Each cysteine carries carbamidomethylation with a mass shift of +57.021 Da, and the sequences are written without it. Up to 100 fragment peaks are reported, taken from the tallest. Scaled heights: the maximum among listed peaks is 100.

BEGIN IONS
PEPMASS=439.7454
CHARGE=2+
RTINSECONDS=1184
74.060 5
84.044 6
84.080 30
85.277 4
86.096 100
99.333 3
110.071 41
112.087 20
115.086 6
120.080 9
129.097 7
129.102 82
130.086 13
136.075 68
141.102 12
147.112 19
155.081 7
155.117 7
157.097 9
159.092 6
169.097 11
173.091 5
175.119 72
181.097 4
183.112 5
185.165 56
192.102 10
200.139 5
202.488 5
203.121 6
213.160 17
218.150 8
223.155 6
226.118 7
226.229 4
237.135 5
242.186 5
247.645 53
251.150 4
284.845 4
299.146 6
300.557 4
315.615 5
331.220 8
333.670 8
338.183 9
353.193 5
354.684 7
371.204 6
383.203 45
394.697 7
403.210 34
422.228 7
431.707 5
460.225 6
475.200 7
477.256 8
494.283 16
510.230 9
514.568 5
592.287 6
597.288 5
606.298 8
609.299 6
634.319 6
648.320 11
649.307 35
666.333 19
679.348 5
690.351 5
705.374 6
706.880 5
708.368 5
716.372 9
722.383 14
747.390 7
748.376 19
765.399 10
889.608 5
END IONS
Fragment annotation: 86.096 immonium L/I, 112.087 immonium R-NH3, 129.102 internal VG-CO, 136.075 immonium Y, 157.097 internal VG, 175.119 y1, 185.165 a2, 213.160 b2, 242.186 a3, 331.220 y2, 333.670 y5(2+), 383.203 y6(2+), 477.256 y3-NH3, 494.283 y3, 592.287 y4-NH3, 648.320 y5-H2O, 649.307 y5-NH3, 666.333 y5, 747.390 y6-H2O, 748.376 y6-NH3, 765.399 y6
Shortlist: {"IVGDYRR": 0.99}
Chemical formula: C38H63N13O11 | Theoretical neutral mass: 877.4770 Da | Precursor mass error: -0.9 ppm | Backbone bonds with an ion: 5 of 6

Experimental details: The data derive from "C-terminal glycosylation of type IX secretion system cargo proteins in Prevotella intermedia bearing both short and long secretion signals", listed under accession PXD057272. The sample is from Prevotella intermedia ATCC 25611 = DSM 20706. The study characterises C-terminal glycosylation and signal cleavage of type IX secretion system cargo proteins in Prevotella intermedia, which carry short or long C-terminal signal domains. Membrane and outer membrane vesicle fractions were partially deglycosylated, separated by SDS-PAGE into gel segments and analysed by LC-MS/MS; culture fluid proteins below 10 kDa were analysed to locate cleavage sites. Protease for the digest: trypsin. Instrument = Orbitrap Fusion Lumos.